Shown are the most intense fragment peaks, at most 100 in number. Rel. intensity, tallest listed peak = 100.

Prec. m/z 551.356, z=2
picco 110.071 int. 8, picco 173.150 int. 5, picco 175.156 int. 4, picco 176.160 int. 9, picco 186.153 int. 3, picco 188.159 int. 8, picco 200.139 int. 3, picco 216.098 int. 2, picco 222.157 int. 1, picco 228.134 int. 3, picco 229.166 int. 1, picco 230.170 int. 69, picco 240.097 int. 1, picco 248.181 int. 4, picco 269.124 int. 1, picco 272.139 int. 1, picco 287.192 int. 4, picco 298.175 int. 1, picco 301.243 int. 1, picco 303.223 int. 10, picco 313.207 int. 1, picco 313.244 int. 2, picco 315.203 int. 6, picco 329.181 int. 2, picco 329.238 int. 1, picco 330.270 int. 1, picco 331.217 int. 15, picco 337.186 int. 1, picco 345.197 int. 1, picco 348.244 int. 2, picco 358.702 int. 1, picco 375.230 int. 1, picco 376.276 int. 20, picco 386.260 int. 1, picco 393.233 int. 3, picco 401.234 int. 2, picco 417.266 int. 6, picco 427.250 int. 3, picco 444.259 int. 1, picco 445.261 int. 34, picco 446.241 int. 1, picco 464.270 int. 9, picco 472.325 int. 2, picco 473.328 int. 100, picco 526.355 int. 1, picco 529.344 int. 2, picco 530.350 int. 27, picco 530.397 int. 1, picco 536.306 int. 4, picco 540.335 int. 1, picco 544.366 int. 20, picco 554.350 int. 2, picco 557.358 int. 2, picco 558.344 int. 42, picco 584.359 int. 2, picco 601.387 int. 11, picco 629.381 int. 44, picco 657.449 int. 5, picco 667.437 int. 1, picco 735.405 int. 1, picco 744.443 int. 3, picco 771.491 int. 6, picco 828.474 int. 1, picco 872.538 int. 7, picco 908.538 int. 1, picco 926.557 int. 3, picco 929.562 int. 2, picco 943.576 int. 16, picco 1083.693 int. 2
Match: (tmt)-VAASAPK(tmt)
Chance of being right: 0.85
Mods: a TMT 6/10/11-plex tag on the N-terminus and a TMT 6/10/11-plex tag on K7 | Intensity explained: 60% | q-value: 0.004 | Protein's organism: Homo sapiens | Neutral mass: 1100.697 Da
Peak annotations: intact tag at 230.17, a1 at 301.24, b1 at 329.24, y1 at 376.28, y2 at 473.33, y3-H2O at 526.36, a4 at 530.35, b4-H2O at 540.34, y3 at 544.37, b4 at 558.34, a5 at 601.39, b5 at 629.38

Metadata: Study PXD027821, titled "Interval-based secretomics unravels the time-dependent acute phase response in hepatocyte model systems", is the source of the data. This one is from Homo sapiens. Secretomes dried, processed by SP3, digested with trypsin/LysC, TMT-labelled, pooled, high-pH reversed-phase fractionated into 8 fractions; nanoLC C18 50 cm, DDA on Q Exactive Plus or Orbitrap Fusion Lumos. The sample: material: secretome (cell culture supernatant). Protein cleavage by trypsin.